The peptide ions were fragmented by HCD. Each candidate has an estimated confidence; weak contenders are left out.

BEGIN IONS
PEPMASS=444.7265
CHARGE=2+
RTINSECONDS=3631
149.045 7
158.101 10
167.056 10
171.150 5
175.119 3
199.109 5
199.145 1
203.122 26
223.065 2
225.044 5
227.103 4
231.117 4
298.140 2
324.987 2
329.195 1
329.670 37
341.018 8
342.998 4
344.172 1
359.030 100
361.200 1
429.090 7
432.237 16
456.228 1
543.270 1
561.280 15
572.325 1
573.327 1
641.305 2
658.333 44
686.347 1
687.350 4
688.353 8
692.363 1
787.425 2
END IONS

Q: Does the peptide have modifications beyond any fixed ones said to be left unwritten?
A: No, none to report.

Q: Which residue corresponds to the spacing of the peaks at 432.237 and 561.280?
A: The observed gap, 129.043, agrees with the residue mass of glutamate (E), 129.043.

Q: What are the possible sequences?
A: MVPEAWR - almost certain

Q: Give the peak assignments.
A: 175.119 -> y1, 361.200 -> y2, 432.237 -> y3, 561.280 -> y4, 658.333 -> y5, 329.670 -> y5^2, 231.117 -> b2, 344.172 -> y2-NH3, 543.270 -> y4-H2O, 641.305 -> y5-NH3, 203.122 -> a2, 199.109 -> int. PE-CO, 227.103 -> int. PE, 298.140 -> int. PEA

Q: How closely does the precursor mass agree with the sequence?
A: We calculate m/z 444.7235, so the error is +6.8 ppm.

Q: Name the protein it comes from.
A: Putative inactive carbonic anhydrase 5B-like protein (CA5BP1, Q8WTZ4), residues 148 to 154; number of other genes with the same peptide: 1.